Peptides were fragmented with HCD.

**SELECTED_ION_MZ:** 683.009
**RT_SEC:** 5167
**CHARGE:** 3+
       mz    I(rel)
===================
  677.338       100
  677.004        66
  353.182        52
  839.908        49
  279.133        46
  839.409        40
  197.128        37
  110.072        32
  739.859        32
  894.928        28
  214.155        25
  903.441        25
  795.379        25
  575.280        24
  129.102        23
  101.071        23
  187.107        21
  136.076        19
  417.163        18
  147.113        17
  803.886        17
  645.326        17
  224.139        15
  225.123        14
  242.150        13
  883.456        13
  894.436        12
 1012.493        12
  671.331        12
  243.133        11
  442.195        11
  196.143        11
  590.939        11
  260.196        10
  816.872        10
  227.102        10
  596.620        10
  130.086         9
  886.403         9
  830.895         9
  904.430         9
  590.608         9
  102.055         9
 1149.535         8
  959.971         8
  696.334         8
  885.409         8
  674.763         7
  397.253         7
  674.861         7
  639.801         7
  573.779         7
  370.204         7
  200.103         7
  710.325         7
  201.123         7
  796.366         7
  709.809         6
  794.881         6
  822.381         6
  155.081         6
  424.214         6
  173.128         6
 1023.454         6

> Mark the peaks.
101.07	a1
102.06	E immonium
110.07	H immonium
129.10	y1-18
130.09	y1-17
147.11	y1
173.13	internal-SL-28
200.10	internal-QA
201.12	internal-SL
214.16	a2
224.14	b2-18
225.12	b2-17
242.15	b2
243.13	internal-LE
260.20	y2
353.18	b3-17
370.20	b3
397.25	y3
424.21	b4-17
573.78	b10-18(2+)
575.28	y9(2+)
639.80	y10(2+)
677.00	precursor-18(3+)
677.34	precursor-17(3+)
696.33	y11(2+)
739.86	y12(2+)
794.88	y13-18(2+)
795.38	y13-17(2+)
803.89	y13(2+)
816.87	b14-18(2+)
830.90	y14-17(2+)
839.41	y14(2+)
839.91	y14(2+) isotope
883.46	y7
885.41	b15-18(2+)
894.44	y15-18(2+)
894.93	y15-17(2+)
903.44	y15(2+)
959.97	y16(2+)
1012.49	y8
1149.54	y9

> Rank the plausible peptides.
QLQAQSLEHEEEVEHLK
Confidence: almost certain

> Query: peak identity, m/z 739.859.
For m/z 739.859, the assignment is y12(2+): the last 12 residues (SLEHEEEVEHLK), charge 2+.

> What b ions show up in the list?
b2 and b3.

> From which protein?
Unconventional myosin-Vb (MYO5B, Q9ULV0), residues 1346 to 1362.

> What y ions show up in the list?
y1, y2, y3, y7, y8, y9, y10, y11, y12, y13, y14, y15 and y16.